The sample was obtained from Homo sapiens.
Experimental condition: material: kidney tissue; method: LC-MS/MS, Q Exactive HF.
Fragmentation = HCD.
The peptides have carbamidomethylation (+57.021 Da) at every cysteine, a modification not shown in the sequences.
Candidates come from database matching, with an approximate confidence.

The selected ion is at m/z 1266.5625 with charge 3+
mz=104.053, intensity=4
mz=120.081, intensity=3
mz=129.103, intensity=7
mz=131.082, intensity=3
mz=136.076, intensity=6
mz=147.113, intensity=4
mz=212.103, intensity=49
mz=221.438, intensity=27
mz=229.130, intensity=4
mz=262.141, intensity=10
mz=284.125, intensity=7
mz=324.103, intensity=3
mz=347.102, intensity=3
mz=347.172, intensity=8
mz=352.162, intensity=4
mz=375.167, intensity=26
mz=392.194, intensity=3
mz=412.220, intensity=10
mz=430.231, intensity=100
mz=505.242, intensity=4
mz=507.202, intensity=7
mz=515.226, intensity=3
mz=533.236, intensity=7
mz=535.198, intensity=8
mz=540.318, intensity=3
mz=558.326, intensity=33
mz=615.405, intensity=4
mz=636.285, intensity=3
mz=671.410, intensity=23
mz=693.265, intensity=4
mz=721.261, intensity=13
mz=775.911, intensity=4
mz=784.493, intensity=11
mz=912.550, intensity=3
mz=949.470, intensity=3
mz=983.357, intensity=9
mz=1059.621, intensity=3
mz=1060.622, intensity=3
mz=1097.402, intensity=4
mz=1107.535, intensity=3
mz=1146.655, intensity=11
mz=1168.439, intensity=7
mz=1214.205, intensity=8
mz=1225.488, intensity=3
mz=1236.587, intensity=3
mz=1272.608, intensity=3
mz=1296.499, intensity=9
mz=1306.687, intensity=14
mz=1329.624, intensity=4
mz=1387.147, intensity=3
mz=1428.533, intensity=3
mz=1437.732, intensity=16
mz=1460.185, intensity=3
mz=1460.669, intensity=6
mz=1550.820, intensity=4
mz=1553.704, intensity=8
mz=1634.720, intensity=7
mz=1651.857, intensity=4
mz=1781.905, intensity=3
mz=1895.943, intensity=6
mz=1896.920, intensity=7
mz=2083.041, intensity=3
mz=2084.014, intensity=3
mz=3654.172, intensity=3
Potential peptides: {"SAPNYCGEFDNAGAMMSVDETLMCSFQILKPADK": 0.99}
Elemental formula: C161H249N41O55S5; Mass error: +2.8 ppm; Intensity explained: 73%; Backbone bonds with an ion: 18 of 33; From protein: Serine/threonine-protein phosphatase PP1-alpha catalytic subunit (PPP1CA, P62136)
Peaks accounted for:
  104.053 imm. M
  120.081 imm. F
  129.103 y1-H2O
  131.082 a2
  136.076 imm. Y
  147.113 y1
  212.103 PN internal
  262.141 y2
  284.125 PAD internal
  324.103 YC internal
  347.102 CGE internal
  352.162 b4-H2O
  375.167 PNY internal
  412.220 y4-H2O
  430.231 y4
  505.242 a5
  515.226 b5-H2O
  533.236 b5
  535.198 PNYC internal
  540.318 y5-H2O
  558.326 y5
  671.410 y6
  693.265 b6
  721.261 PNYCGE internal
  775.911 y13++
  784.493 y7
  912.550 y8
  1059.621 y9
  1060.622 y9 isotope
  1146.655 y10
  1236.587 y22++
  1306.687 y11
  1437.732 y12
  1460.185 y26++
  1550.820 y13
  1651.857 y14
  1895.943 y16